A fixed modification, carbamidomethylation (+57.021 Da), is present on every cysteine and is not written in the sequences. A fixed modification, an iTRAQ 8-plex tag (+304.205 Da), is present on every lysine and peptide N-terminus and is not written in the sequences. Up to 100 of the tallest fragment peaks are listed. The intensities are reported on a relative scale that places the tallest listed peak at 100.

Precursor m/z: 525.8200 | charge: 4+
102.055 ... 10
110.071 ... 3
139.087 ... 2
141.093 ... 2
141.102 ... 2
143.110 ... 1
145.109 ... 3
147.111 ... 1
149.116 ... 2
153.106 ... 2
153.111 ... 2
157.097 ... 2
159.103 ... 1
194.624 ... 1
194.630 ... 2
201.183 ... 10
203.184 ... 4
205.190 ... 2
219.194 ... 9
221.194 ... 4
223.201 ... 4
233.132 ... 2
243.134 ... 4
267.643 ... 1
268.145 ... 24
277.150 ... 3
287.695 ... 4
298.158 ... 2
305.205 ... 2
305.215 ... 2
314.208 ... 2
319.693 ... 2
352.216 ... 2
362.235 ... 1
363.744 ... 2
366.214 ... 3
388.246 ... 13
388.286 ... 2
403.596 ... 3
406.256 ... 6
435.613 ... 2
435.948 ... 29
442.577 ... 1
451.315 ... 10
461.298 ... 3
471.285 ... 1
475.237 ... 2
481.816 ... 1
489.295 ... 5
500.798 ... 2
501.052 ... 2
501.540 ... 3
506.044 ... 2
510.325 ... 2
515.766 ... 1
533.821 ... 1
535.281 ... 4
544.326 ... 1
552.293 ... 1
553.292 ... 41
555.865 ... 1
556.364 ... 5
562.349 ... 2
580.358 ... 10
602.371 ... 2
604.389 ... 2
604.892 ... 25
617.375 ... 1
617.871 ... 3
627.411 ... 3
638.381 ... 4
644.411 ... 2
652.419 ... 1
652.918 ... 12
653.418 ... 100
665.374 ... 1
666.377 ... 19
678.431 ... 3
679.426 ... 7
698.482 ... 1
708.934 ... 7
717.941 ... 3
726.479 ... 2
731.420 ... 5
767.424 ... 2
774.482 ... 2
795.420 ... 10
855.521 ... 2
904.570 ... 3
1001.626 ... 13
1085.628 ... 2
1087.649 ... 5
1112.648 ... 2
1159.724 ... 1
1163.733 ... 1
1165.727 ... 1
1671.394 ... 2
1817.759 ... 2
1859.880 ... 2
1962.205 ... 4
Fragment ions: y1 +K at 451.315, y2 +E at 580.358, y3 +V at 679.426, y4^2 +K at 556.364, y5^2 +P at 604.892, y5^3 at 403.596, y6^2 +P at 653.418, y6^3 at 435.948, y7^2 +E at 717.941, y8^2 +I at 774.482, b1 +T at 406.256, b2 +M[Oxidation] at 553.292, b3 +I at 666.377, b4 +E at 795.420, y2-18 at 562.349, y6-18^2 at 644.411, y7-18^2 at 708.934, b2-64 at 489.295, b2-18 at 535.281, b3-64 at 602.371, b4-64 at 731.420, a3 at 638.381, a4 at 767.424, internal IE at 243.134, internal PPK at 627.411, internal PPKV at 726.479, internal PPKVE at 855.521, E immonium at 102.055, tag ion at 305.215
Peptide: TM[Oxidation]IEPPKVEK, probability 0.99
Formula: C73[13C]21H162N21[15N]3O26S | Calculated mass: 2099.2428 Da | Bond coverage: 9 of 9

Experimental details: The specimen is from Phaeodactylum tricornutum. Experimental condition: material: cells; fraction: fraction 2. The instrument used was LTQ Orbitrap Velos.